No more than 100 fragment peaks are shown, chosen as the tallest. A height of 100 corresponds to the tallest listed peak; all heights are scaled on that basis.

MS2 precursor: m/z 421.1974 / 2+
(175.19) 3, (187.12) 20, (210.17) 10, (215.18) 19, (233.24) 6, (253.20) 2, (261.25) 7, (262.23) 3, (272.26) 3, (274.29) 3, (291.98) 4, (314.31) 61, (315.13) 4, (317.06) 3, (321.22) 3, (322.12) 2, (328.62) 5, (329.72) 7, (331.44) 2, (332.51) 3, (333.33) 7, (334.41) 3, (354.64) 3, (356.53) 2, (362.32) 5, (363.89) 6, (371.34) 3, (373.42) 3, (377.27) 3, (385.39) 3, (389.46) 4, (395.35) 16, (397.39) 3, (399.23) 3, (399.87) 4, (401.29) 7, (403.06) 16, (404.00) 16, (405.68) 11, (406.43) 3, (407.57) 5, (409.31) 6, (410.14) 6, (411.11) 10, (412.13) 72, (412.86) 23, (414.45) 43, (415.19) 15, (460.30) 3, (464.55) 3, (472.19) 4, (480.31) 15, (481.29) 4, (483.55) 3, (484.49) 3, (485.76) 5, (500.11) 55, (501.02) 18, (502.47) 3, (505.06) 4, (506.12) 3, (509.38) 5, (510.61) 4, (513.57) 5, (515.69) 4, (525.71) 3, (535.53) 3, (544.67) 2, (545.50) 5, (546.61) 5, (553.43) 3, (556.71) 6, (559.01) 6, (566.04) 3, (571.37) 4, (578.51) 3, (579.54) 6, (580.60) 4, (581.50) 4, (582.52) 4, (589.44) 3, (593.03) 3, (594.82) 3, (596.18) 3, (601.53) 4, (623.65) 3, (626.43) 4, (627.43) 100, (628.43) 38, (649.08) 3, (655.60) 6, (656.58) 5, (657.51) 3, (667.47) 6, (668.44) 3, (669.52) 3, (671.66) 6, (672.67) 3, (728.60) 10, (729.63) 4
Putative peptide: DVFM(ox)SAR
Assignment confidence: confident, 98%
Modified residues: oxidation on M4; Error: +0.3 ppm; Intensity explained: 40%; Cleavages seen: 4 of 6; Neutral mass: 840.380 Da
Peak identities: 175.19: y1+, 187.12: a2+, 215.18: b2+, 314.31: y5++, 333.33: y3+, 362.32: b3+, 412.13: p-H2O++, 480.31: y4+, 509.38: b4+, 627.43: y5+, 628.43: y5+ iso1, 667.47: b6+, 668.44: b6+ iso1

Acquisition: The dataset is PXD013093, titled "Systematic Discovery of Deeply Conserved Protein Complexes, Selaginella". The sample derives from Selaginella moellendorffii. Sample details: run type: fraction series; material: green tissue; extract: native protein extract, size exclusion chromatography; fraction: SEC fraction 12. Cleavage enzyme: trypsin. The mass spectrometer was Orbitrap Fusion Lumos. Fragment m/z values are accurate only to about 0.5.